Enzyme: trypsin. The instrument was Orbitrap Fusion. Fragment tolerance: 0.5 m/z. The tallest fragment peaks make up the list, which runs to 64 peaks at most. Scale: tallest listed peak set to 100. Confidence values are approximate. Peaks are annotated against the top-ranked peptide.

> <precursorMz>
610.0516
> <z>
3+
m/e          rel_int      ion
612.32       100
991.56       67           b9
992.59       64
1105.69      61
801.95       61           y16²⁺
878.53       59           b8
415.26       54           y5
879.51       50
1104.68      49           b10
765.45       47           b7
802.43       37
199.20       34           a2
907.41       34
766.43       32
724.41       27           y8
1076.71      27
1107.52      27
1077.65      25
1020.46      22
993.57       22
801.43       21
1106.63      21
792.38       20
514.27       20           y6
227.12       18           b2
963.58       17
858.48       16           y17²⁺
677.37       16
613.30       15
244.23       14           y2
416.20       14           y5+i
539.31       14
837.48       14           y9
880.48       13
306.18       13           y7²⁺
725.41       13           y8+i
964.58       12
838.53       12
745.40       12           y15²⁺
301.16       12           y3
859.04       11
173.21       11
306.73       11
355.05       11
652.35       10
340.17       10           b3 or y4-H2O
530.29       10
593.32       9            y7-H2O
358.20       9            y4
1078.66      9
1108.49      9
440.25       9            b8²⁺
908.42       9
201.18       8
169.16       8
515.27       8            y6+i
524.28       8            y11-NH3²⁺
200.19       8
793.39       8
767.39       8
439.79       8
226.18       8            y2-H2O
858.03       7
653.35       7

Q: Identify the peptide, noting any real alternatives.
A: ILIGRPDLLLIPVGGGPK
Match confidence: 0.99

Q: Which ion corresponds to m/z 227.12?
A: m/z 227.12 represents b2, namely the first 2 residues (IL), charge 1+.

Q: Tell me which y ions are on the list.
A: y2, y3, y4, y5, y6, y7, y8, y9, y15, y16 and y17.

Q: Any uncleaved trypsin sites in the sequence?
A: Count: 0.

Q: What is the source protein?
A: Zn-dependent hydrolase (Tery_3370, Q10Z52), residues 163 to 180.